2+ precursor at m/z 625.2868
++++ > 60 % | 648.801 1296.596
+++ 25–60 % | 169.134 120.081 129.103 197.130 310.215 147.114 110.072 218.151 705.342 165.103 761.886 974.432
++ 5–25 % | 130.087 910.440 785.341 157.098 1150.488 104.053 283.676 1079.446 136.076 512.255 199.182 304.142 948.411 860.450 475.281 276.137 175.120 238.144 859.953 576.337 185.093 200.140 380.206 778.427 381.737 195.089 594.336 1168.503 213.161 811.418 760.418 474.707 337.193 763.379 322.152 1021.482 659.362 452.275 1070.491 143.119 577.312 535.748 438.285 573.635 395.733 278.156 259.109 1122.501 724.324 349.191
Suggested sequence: FQSYM[Oxidation]DALMK (almost certain)
Mods: oxidation on M5
Mass error: +5.7 ppm
Neutral mass: 1248.559 Da
Order taken from the database: F1-Q2, S3-Y4, D6-L8
Labelled peaks: imm M = 104.053 | imm F = 120.081 | y1-H2O = 129.103 | y1-NH3 = 130.087 | imm Y = 136.076 | y1 = 147.114 | b2-NH3 = 259.109 | b2 = 276.137 | y2 = 278.156 | y5 = 577.312 | y6 = 724.324 | y8-CH4SO = 910.440 | y8 = 974.432

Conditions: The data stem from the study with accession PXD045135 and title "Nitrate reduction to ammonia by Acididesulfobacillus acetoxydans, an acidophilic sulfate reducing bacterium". Taxon: Acididesulfobacillus acetoxydans. Experimental condition: strain: DSM 29876; material: cells; medium: anoxic basal medium with glycerol and yeast extract; time: mid-exponential phase; treatment: sulfate as electron acceptor (20 mM sulfate). Digest: trypsin. Run on Orbitrap Exploris 480, fragmented with HCD.